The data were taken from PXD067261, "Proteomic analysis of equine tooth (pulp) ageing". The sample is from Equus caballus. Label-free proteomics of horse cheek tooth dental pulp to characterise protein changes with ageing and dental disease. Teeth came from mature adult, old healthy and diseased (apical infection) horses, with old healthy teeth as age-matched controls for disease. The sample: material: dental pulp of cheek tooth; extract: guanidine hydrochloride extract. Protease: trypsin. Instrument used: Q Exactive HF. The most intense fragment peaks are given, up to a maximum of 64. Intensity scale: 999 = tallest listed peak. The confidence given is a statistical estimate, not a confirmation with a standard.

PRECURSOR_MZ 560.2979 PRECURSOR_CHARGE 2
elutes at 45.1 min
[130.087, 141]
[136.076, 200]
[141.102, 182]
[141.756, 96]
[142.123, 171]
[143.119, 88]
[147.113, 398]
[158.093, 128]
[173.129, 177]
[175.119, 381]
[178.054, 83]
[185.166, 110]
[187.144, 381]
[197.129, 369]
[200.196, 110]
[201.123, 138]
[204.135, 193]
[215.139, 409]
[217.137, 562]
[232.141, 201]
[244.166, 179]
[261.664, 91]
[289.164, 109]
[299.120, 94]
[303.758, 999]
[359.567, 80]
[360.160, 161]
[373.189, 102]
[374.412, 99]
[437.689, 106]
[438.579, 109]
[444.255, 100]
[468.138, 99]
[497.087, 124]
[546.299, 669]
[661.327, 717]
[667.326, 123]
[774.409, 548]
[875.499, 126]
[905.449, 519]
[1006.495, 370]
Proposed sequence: LTMLDVASNR
Estimated probability: 0.99
Other contenders: none found
Mods: none
Formula: C46H82N14O16S
Mass error: +5.2 ppm
Matched intensity: 47%
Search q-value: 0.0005
Residues the ladder does not order: V6-S8
Assignments: {"175.119": "y1+ +R", "289.164": "y2+ +N", "546.299": "y5+ +VAS", "661.327": "y6+ +D", "774.409": "y7+ +L", "905.449": "y8+ +M", "1006.495": "y9+ +T", "215.139": "b2+ +LT", "158.093": "y1-NH3+", "197.129": "b2-H2O+", "187.144": "a2+", "360.160": "internal MLD"}